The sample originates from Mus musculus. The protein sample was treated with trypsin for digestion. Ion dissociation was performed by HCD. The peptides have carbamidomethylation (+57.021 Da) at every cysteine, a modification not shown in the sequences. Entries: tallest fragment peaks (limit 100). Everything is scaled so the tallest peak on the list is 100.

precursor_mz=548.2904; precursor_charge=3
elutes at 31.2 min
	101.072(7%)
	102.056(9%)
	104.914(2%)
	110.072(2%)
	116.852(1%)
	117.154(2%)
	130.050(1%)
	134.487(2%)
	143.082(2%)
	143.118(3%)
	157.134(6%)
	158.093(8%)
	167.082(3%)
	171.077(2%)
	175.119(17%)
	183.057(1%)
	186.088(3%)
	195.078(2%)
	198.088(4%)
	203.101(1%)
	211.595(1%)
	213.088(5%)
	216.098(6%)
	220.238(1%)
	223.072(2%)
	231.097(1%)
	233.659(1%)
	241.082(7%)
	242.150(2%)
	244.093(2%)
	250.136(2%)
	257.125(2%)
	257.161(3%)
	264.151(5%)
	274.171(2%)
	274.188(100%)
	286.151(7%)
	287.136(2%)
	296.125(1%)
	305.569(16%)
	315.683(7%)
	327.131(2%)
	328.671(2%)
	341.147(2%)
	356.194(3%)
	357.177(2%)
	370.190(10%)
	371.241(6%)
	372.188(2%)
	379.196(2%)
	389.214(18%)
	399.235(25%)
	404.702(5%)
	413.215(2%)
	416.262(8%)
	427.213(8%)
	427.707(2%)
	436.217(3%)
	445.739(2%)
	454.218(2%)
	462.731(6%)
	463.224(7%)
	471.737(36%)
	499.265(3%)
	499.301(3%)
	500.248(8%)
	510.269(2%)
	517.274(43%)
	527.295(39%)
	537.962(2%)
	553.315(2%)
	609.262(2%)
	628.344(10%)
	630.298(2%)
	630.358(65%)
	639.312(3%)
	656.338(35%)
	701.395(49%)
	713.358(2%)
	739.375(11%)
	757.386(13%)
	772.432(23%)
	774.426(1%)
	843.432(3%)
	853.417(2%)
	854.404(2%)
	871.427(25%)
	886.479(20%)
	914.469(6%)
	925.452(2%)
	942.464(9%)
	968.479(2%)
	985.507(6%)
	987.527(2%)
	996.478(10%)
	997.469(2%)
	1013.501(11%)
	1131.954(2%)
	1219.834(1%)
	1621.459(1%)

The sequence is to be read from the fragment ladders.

The precursor's neutral mass is 1641.849 Da, given m/z 548.2904 and charge 3+.

y series, reading in from the C-terminus, initial value water plus a proton (19.018):
y1 175.119: +156.101 = R
y2 274.188: +99.069 = V
y3 389.214: +115.026 = D
y4 517.274: +128.060 = Q
y5 630.358: +113.084 = L/I
y6 701.395: +71.037 = A
y7 772.432: +71.037 = A
y8 886.479: +114.047 = N
y9 987.527: +101.048 = T
From: last y ion; to: whole peptide (MH+); difference: 655.33 = residues not identified by this step

Starting from a proton (1.007), the b series reads from the N-terminus:
b2 286.151: +285.144 = a mass that would fit E + R, or V + W
b3 399.235: +113.084 = L/I
b4 527.295: +128.060 = Q
b5 656.338: +129.043 = E
b6 757.386: +101.048 = T
b7 871.427: +114.041 = N
b8 942.464: +71.037 = A
b9 1013.501: +71.037 = A

Partial sequence: [285.144]LQETNAALQDVR. L = Leu or Ile.

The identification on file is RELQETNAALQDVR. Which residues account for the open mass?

RE accounts for the 285.144 gap (calc. 285.144).
Peptide mass: 1641.843 Da (calculated).

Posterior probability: 99%
Labelled peaks: 101.072 Imm-Q, 102.056 Imm-E, 143.082 int(AA), 158.093 y1-NH3, 175.119 y1, 186.088 int(NA), 198.088 int(TN-H2O), 203.101 int(ET-CO), 213.088 int(ET-H2O), 216.098 int(TN), 231.097 int(ET), 242.150 int(LQ), 244.093 int(QD), 250.136 y4-H2O 2+, 257.125 int(NAA), 257.161 y2-NH3, 264.151 b4 2+, 274.188 y2, 286.151 b2, 287.136 int(TNA), 315.683 y5 2+, 328.671 b5 2+, 357.177 int(LQD), 370.190 b6-H2O 2+, 371.241 a3, 372.188 y3-NH3, 379.196 b6 2+, 389.214 y3, 399.235 b3, 427.213 b7-H2O 2+, 427.707 b7-NH3 2+, 436.217 b7 2+, 462.731 b8-H2O 2+, 463.224 b8-NH3 2+, 471.737 b8 2+, 499.265 y4-H2O, 499.301 a4, 500.248 y4-NH3, 510.269 b4-NH3, 517.274 y4, 527.295 b4, 628.344 a5, 630.358 y5, 639.312 b5-NH3, 656.338 b5, 701.395 y6, 739.375 b6-H2O, 757.386 b6, 772.432 y7, 843.432 a7, 853.417 b7-H2O, 854.404 b7-NH3, 871.427 b7, 886.479 y8, 914.469 a8, 942.464 b8, 985.507 a9, 987.527 y9, 996.478 b9-NH3, 1013.501 b9